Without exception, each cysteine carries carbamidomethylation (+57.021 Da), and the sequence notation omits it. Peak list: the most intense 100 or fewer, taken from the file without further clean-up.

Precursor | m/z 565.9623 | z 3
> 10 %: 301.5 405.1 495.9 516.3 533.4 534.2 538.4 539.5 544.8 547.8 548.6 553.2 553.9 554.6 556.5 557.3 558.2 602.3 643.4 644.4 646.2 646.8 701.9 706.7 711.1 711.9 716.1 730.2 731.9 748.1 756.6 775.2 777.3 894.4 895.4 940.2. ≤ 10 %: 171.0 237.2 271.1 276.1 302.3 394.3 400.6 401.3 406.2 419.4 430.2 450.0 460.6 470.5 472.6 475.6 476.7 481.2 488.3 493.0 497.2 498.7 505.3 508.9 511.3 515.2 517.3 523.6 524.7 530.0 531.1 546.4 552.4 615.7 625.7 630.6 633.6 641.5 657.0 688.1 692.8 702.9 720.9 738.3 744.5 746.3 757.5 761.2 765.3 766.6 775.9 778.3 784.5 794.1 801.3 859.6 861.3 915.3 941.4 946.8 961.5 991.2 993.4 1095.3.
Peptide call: M[+15.9949]KETAEAYLGRPVSK, probability 0.99
PTMs: oxidation on M1
Monoisotopic mass: 1694.8662 Da
Explained intensity: 22%
Backbone bonds with an ion: 8 of 14
Residues whose order the peaks leave open: M1-K2, T4-E6, G10-R11, P12-V13, S14-K15
Identified fragments: 430.2: y4; 643.4: y6; 756.6: y7; 460.6: y8++; 495.9: y9++; 646.2: y12++; 711.1: y13++; 276.1: b2; 405.1: b3; 777.3: b7; 940.2: b8; 731.9: b13++; 775.2: y14++ or b14++; 644.4: y6 isotope; 778.3: b7 isotope; 941.4: b8 isotope

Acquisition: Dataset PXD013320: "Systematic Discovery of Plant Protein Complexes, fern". Sample species: Ceratopteris richardii. Experimental condition: run type: fraction series; material: frond extract; extract: native extract, size exclusion chromatography. Digested with trypsin. Mass spectrometer: Orbitrap Fusion. Fragments were measured at unit resolution, so match them within 0.5 m/z.